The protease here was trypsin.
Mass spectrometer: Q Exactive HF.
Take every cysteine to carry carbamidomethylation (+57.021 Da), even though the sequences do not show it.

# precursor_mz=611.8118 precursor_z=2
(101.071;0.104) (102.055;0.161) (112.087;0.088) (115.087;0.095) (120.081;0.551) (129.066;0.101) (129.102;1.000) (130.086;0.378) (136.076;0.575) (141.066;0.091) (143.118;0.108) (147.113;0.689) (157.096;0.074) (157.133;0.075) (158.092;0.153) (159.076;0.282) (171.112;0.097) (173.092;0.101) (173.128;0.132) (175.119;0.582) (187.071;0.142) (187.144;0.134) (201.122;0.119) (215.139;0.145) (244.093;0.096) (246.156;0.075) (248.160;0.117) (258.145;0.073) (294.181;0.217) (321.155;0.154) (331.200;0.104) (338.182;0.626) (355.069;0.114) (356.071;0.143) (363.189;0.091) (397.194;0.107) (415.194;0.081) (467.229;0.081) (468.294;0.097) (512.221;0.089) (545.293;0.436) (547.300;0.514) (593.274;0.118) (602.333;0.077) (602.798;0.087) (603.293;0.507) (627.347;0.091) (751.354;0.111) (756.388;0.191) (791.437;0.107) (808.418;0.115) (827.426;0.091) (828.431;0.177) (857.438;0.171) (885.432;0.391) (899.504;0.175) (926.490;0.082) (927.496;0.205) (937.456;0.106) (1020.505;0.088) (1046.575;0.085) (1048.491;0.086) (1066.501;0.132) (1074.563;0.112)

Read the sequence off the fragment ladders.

Given a precursor m/z of 611.8118 and a charge of 2+, the neutral mass equals 1221.609 Da.

We read the y series from the C-terminus, starting from water plus a proton (19.018):
y1 175.119: +156.101 = R
y2 338.182: +163.063 = Y
y3 467.229: +129.047 = E
y 808.418: +341.189 = residues not identified by this step
y 937.456: +129.038 = E
y 1066.501: +129.045 = E
Intact peptide (MH+) less the final y ion: 156.12 = R

b ladder as read from the N-terminus, with a proton (1.007) as the base:
b 415.194: +414.187 = residues not identified by this step
b 627.347: +212.153 = a gap, perhaps L/I + V
b 756.388: +129.041 = E
b 885.432: +129.044 = E
b 1048.491: +163.059 = Y
Step from the last b ion to MH+ less water: 156.11 = R

Sequence with mass gaps: REE<gap 212.153>EEYR.

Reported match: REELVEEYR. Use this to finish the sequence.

212.153 = LV (calculated 212.152)
Total: 1221.599 Da calculated, 1221.609 Da from the precursor.

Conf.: 0.99
Identified fragments: imm E = 102.055; imm R-NH3 = 112.087; imm Y = 136.076; y1-NH3+ = 158.092; y1+ = 175.119; y2-NH3+ = 321.155; y2+ = 338.182; b3+ = 415.194; y3+ = 467.229; precursor-H2O++ = 602.798; precursor-NH3++ = 603.293; b5+ = 627.347; b6+ = 756.388; y6+ = 808.418; a7+ = 857.438; b7+ = 885.432; y7+ = 937.456; a8+ = 1020.505; b8+ = 1048.491; y8+ = 1066.501